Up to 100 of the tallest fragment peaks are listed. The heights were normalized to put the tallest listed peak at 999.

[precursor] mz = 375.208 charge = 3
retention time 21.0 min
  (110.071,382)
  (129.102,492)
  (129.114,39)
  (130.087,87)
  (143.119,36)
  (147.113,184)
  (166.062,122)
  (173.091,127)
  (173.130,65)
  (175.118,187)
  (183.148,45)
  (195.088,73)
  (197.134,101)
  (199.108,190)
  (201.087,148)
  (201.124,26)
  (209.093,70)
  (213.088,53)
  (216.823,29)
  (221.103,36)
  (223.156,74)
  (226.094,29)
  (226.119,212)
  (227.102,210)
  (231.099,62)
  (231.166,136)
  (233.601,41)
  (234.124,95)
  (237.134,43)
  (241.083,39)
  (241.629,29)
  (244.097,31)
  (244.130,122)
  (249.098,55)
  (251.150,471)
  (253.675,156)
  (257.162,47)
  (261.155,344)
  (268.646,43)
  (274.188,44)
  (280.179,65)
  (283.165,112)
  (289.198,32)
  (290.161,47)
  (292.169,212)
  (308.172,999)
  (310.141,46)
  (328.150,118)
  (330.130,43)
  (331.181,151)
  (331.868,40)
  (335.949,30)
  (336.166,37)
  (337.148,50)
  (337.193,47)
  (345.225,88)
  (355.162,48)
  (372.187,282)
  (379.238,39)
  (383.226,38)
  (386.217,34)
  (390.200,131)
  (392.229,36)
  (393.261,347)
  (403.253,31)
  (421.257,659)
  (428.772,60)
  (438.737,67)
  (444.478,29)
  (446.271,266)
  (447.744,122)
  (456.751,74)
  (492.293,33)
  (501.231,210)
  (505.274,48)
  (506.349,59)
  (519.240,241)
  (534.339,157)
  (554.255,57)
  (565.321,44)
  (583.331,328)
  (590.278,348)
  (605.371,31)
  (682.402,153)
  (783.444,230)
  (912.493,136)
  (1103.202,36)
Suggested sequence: IHGIIAEENK, confident
Mods: none | Precursor neutral mass: 1122.602 Da | Stretches of unproven order: I1-H2
What each peak is: Imm-H 110.071; y1-H2O 129.102; y1-NH3 130.087; y1 147.113; AE-CO internal 173.091; HG internal 195.088; AE internal 201.087; a2 223.156; y2-NH3 244.130; b2 251.150; y2 261.155; a3 280.179; b3-H2O 290.161; b3 308.172; AEE internal 330.130; y3-H2O 372.187; y3 390.200; a4 393.261; b4 421.257; y4-H2O 501.231; y4 519.240; b5 534.339; y5 590.278; b6 605.371
Probably co-isolated: LPETVHTAVR/3 at m/z 374.88, with y1 175.118; y2 274.188; y3 345.225; y4 446.271; y5 583.331; y6 682.402; y7 783.444; y8 912.493

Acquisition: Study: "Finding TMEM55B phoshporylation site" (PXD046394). The sample was prepared from Homo sapiens. Sample conditions: strain: U2OS; material: cells; genotype: TMEM55B wild type-GFP expression (adenovirus); extract: GFP pull-down, gel band, chymotrypsin digest. How were the spectra acquired? On Orbitrap Fusion Lumos, using HCD.